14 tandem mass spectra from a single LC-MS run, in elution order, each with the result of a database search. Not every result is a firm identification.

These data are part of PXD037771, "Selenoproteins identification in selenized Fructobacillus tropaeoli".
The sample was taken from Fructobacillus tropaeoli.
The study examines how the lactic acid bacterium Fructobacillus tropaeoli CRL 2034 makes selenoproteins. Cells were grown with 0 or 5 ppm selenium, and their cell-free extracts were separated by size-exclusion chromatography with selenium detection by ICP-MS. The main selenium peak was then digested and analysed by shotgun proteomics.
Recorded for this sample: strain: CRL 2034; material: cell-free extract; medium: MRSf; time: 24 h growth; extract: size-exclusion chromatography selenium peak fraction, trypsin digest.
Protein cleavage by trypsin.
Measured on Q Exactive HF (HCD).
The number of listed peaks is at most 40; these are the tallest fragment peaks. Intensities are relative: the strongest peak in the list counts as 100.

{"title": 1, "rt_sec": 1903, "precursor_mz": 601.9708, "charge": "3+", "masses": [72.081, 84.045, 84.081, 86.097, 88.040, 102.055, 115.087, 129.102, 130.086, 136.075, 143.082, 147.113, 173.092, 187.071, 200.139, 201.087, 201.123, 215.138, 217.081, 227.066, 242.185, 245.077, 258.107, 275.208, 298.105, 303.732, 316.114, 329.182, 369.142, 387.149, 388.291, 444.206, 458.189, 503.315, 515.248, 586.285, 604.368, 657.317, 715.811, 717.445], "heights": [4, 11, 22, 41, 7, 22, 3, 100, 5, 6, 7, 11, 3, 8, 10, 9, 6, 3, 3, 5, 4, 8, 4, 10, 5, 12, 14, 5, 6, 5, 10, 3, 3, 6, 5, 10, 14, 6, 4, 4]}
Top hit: no peptide assigned

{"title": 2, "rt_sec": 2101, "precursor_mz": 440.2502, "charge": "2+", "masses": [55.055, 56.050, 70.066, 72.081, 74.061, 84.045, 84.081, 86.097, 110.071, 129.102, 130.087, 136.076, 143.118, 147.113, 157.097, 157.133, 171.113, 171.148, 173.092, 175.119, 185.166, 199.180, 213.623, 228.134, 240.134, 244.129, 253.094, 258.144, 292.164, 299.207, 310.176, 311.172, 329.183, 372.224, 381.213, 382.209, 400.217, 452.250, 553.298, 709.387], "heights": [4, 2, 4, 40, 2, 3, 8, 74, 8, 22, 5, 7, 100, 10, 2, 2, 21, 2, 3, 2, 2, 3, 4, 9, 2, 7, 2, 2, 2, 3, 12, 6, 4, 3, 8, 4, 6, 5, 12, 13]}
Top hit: not identified

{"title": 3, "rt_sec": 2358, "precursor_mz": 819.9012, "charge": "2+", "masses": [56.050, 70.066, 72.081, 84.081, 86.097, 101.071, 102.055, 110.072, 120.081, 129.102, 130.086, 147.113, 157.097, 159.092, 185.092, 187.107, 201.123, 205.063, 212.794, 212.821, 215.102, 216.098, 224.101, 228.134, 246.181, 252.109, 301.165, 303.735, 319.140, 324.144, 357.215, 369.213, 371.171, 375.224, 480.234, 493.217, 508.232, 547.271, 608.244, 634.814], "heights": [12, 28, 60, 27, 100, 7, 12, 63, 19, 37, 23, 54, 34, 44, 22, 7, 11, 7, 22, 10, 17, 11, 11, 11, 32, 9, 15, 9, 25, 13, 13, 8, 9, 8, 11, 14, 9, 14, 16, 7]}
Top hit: unknown

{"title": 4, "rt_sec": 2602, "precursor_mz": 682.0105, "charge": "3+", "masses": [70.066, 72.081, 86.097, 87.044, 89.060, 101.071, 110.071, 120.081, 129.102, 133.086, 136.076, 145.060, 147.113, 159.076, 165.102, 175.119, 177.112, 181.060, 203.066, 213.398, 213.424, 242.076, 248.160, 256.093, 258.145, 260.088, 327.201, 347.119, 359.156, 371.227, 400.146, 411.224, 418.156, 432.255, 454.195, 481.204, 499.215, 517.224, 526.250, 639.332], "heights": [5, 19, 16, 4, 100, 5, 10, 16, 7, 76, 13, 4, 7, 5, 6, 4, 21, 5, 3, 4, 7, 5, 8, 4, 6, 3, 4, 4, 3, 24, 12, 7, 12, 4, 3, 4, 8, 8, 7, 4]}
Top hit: unknown

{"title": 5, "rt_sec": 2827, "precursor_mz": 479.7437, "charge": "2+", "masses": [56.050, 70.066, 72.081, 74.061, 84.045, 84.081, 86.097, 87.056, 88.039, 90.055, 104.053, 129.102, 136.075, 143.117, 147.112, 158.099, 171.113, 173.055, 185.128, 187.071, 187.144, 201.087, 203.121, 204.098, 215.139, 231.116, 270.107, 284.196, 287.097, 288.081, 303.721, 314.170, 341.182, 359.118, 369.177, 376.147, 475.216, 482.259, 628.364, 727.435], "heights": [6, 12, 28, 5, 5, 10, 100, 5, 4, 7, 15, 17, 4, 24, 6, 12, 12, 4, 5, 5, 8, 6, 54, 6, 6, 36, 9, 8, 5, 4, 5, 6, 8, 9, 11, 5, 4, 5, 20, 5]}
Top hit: unknown

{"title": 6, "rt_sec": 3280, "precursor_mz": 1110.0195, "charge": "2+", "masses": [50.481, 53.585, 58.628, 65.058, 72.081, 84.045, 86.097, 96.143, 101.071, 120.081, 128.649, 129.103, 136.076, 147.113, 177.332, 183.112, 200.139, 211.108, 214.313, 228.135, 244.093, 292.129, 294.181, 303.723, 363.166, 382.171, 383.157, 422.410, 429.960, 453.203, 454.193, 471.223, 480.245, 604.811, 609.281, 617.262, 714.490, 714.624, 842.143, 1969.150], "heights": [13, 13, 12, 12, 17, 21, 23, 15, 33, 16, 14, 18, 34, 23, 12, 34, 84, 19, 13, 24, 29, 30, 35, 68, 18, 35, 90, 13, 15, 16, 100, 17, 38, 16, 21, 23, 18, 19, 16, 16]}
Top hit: unassigned

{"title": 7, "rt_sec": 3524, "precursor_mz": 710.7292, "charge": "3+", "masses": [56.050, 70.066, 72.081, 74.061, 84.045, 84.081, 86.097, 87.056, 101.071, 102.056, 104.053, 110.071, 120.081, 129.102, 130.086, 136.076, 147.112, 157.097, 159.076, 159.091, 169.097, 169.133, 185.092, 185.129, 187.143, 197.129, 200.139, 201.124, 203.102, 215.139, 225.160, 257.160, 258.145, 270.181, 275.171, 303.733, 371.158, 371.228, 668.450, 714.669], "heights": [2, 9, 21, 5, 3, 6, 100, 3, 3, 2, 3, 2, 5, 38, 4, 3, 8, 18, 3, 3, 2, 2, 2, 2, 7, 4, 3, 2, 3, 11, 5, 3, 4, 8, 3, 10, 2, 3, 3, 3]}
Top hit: TILQNDRPNKNIFSITQK
How sure: 0.40
Not ruled out: GVLTTGTEVEIVGLKDEIQK at M+1 - 0.20
Explained peaks, taking the likeliest candidate: 70.066 (imm(P)), 74.061 (y1^2), 84.045 (imm(Q-17)), 84.081 (imm(K-17)), 86.097 (imm(L/I)), 87.056 (imm(N)), 101.071 (imm(Q)), 120.081 (imm(F)), 129.102 (y1-18), 130.086 (y1-17), 147.112 (y1), 187.143 (a2), 197.129 (b2-18), 201.124 (int. SI), 215.139 (b2), 257.160 (y2-18), 258.145 (y2-17), 275.171 (y2)

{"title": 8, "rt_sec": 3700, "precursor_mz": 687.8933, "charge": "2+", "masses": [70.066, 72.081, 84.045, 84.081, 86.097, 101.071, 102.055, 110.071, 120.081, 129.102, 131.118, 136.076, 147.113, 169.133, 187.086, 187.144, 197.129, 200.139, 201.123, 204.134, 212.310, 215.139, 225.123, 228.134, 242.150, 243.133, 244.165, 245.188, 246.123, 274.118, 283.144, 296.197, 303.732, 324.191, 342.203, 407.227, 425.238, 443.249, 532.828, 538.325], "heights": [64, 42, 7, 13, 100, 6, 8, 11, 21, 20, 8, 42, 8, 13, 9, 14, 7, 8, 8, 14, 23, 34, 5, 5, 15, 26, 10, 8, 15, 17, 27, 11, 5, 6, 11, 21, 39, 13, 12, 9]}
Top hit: YFPPLQLALQGK
How sure: 0.35
Explained peaks: 70.066 (imm(P)), 84.045 (imm(Q-17)), 84.081 (imm(K-17)), 86.097 (imm(L/I)), 101.071 (imm(Q)), 120.081 (imm(F)), 129.102 (y1-18), 136.076 (imm(Y)), 147.113 (y1), 204.134 (y2), 283.144 (a2), 532.828 (y10^2)

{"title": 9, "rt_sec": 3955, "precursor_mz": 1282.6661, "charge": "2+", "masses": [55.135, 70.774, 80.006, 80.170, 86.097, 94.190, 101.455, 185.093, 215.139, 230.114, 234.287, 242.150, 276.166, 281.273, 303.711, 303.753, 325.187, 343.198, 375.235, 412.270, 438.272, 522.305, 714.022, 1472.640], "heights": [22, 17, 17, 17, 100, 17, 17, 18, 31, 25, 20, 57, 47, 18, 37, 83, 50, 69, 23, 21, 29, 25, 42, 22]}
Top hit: none found

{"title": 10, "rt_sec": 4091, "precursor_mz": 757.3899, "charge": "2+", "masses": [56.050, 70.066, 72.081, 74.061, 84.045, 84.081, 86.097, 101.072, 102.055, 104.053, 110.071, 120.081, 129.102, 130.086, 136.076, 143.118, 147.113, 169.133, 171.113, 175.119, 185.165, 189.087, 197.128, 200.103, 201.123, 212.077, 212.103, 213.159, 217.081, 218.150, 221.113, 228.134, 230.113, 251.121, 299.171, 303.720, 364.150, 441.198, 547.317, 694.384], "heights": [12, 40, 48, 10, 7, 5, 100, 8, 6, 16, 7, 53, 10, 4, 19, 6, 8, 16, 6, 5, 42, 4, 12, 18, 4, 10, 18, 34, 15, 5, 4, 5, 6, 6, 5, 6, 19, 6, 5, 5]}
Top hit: TDFMYNALNILAK
How sure: 0.40
Explained peaks: 74.061 (a1), 84.081 (imm(K-17)), 86.097 (imm(L/I)), 104.053 (imm(M)), 120.081 (imm(F)), 129.102 (y1-18), 130.086 (y1-17), 136.076 (imm(Y)), 147.113 (y1), 189.087 (a2), 201.123 (y2-17), 217.081 (b2), 218.150 (y2), 228.134 (int. LN), 299.171 (int. NAL), 364.150 (b3)

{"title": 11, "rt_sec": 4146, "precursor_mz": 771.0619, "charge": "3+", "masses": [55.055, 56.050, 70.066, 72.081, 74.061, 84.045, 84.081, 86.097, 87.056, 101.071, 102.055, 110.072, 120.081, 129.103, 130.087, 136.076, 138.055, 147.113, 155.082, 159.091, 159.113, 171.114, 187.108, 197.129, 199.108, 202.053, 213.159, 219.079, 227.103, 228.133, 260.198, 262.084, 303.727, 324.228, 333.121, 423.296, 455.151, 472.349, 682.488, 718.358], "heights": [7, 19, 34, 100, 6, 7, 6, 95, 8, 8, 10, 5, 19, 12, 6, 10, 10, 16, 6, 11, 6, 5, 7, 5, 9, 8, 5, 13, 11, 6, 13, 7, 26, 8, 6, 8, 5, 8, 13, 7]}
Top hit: unknown

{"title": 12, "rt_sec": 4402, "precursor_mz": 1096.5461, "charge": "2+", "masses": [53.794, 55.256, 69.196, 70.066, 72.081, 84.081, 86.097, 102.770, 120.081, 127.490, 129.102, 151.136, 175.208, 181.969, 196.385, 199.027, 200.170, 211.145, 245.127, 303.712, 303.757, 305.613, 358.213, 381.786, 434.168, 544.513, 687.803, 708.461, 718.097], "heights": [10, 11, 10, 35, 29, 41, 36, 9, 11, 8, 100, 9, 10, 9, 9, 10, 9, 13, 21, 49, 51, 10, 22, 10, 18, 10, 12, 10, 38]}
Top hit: not identified

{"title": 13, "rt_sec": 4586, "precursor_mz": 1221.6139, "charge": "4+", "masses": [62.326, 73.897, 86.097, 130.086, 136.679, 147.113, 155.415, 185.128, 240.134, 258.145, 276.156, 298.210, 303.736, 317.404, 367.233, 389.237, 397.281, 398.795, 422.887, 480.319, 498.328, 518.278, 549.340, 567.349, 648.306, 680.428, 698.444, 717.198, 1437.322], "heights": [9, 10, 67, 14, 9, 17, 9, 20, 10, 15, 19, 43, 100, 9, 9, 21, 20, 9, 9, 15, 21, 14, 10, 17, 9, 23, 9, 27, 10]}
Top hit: not identified

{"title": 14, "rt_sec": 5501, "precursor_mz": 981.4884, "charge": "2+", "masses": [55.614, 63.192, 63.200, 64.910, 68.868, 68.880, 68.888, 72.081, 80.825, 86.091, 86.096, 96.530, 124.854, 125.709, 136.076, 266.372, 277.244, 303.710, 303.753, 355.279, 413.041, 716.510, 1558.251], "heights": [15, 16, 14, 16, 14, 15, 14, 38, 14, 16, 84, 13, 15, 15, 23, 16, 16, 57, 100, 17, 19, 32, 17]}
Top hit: no peptide assigned